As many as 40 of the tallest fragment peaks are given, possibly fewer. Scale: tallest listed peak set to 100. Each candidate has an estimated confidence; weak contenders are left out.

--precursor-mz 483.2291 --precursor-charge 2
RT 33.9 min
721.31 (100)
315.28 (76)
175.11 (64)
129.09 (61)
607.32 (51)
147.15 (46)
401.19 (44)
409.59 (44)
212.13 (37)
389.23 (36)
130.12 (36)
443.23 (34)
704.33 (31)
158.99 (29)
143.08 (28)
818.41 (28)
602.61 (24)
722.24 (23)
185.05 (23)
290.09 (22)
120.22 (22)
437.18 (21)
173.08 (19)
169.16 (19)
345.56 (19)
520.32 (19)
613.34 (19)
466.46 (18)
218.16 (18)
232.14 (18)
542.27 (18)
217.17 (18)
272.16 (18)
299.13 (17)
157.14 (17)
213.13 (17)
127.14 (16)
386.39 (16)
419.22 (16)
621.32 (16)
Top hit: FPNSMVDR
Match probability: 0.99
Competing matches: none in contention
PTMs: none
Formula: C41H64N12O13S
Calculated mass: 964.4437 Da
Precursor mass error: -0.0 ppm
Bond coverage: 7 of 7
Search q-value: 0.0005
Residues whose order the peaks leave open: none
Annotation:
157.14: y1-H2O
175.11: y1
217.17: a2
272.16: y2-H2O
290.09: y2
389.23: y3
409.59: y7 2+
520.32: y4
607.32: y5
721.31: y6
722.24: y6 iso1
818.41: y7

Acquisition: The sample material stems from Mycolicibacterium smegmatis. Recorded for this sample: material: whole cells; medium: Middlebrook 7H9; time: mid-exponential phase (OD600 0.8); genotype: nagA deletion mutant. Proteins were proteolysed with trypsin. Instrument used: Orbitrap Fusion. The fragment scans are low resolution (about ±0.5 m/z).